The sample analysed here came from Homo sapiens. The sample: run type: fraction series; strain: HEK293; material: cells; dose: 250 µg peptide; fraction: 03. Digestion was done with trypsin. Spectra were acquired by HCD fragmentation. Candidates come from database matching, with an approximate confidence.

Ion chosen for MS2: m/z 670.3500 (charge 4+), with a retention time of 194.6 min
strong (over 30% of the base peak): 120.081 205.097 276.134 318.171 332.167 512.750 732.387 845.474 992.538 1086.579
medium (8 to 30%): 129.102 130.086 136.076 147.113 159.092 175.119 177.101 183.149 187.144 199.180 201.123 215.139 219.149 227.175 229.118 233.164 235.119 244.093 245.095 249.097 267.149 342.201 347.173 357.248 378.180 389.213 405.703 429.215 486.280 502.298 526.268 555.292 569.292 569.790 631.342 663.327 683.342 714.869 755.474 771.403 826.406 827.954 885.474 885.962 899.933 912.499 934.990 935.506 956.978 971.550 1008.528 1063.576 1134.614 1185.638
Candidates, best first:
1. PM[Oxidation]LAPHFVDLLDQVDSELREPLK - 99%
PTMs: oxidation on M2
Molecular formula: C120H192N30O37S
Bond coverage: 16 of 22
From protein: AP-5 complex subunit beta-1 (AP5B1, Q2VPB7)
Position in protein: 498-520
Order taken from the database: P1-M2, L3-A4, S16-E17, L18-E20, P21-L22
Assigned peaks:
147.113	y_1
357.248	y_3
755.474	y_6
971.550	y_8
486.280	y_8++
1086.579	y_9
1185.638	y_10
714.869	y_12++
771.403	y_13++
827.954	y_14++
885.474	y_15++
934.990	y_16++
1008.528	y_17++
245.095	b_2
429.215	b_4
526.268	b_5
663.327	b_6
332.167	b_6++
405.703	b_7++
512.750	b_9++
569.292	b_10++
683.342	b_12++
129.102	y_1-H2O
130.086	y_1-NH3
199.180	int(LL-CO)
201.123	int(DL-CO)
227.175	int(LL)
229.118	int(DL)
235.119	int(PH)
244.093	int(DQ)
342.201	int(DLL)
120.081	Imm-F
569.790	b_10++ 13C